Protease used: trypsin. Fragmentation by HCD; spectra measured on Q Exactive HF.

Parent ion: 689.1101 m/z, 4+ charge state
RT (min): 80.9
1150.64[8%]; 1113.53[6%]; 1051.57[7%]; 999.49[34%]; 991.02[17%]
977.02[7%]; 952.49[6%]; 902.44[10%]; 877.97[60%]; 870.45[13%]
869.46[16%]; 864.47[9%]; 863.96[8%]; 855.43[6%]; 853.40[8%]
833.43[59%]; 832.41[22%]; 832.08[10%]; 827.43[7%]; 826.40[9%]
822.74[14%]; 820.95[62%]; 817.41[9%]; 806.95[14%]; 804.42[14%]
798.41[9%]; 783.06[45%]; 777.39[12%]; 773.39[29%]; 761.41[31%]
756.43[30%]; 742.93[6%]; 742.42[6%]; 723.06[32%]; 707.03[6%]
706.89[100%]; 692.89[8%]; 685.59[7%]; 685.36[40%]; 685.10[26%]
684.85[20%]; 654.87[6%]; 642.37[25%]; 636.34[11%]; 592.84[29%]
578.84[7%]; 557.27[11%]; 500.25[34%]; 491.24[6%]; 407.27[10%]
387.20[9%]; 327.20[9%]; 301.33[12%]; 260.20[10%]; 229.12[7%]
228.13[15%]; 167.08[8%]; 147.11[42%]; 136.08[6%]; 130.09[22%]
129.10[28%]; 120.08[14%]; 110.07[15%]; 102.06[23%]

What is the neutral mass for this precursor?
Subtract 1.00728 from the m/z and multiply the result by 4: 2752.411 Da.

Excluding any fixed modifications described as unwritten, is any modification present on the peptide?
No reportable modification.

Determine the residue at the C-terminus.
The residue is lysine (K).

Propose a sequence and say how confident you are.
  VRGRLYPWGVVEVENPEHNDFLK | 0.99

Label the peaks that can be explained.
147.11 (y1), 260.20 (y2), 407.27 (y3), 636.34 (y5), 773.39 (y6), 387.20 (y6 2+), 902.44 (y7), 999.49 (y8), 500.25 (y8 2+), 1113.53 (y9), 557.27 (y9 2+), 592.84 (b10 2+), 642.37 (b11 2+), 706.89 (b12 2+), 756.43 (b13 2+), 820.95 (b14 2+), 877.97 (b15 2+), 991.02 (b17 2+), 783.06 (b20 3+), 832.08 (b21 3+), 129.10 (y1-H2O), 130.09 (y1-NH3), 491.24 (y8-H2O 2+), 826.40 (y14-NH3 2+), 120.08 (b2-NH3 2+), 869.46 (b15-NH3 2+), 684.85 (precursor-NH3 4+), 229.12 (internal VE), 102.06 (imm(E)), 110.07 (imm(H)), 136.08 (imm(Y)), 685.10 (precursor-NH3 4+ M+1), 832.41 (b21 3+ M+1)

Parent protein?
Septin-2 (Septin2, P42208), residues 253 to 275.

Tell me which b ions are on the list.
b10, b11, b12, b13, b14, b15, b17, b20 and b21.